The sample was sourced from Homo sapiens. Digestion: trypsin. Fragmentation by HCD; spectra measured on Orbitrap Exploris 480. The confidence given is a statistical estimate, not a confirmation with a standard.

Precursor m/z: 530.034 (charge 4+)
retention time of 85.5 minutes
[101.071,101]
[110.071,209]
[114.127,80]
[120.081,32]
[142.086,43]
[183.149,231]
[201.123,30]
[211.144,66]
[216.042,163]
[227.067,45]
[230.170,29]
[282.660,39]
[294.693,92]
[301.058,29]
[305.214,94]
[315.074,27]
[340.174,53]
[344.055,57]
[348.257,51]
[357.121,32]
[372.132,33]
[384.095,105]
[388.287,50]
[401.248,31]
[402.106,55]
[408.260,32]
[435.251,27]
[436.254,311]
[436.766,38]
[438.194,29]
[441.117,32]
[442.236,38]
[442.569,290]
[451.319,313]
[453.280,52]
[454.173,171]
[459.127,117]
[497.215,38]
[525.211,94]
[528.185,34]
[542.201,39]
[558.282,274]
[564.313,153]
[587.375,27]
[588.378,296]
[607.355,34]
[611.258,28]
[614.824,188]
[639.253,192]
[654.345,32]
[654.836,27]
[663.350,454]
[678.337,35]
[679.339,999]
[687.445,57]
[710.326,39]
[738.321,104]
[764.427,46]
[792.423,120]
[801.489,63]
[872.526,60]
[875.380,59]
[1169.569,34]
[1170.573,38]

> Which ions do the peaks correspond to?
immonium Q = 101.071, immonium H = 110.071, internal-IP-CO = 183.149, internal-IP = 211.144, immonium Y(ph) = 216.042, y2(2+) = 294.693, tag ion = 305.214, internal-Y[+79.9663]A = 315.074, internal-IY[+79.9663] = 357.121, y4(2+) = 401.248, a1 = 408.260, b1 = 436.254, y5(2+) = 436.766, y8(3+) = 442.569, y1 = 451.319, internal-PIY[+79.9663] = 454.173, internal-PIY[+79.9663]A = 525.211, internal-Y[+79.9663]ANV = 528.185, internal-IY[+79.9663]AN = 542.201, y6(2+) = 558.282, b2 = 564.313, y2 = 588.378, y7(2+) = 614.824, internal-PIY[+79.9663]AN = 639.253, y8-NH3(2+) = 654.836, y8(2+) = 663.350, b3 = 679.339, y3 = 687.445, internal-PIY[+79.9663]ANV = 738.321, a4 = 764.427, b4 = 792.423, y4 = 801.489, y5 = 872.526

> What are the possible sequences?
{"[+304.2071]-MQDIPIY[+79.9663]ANVHK[+304.2071]": "very high, 99%"}

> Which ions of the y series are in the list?
y1, y2, y3, y4, y5, y6, y7 and y8.

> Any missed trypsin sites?
None were missed.

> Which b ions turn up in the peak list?
b1, b2, b3 and b4.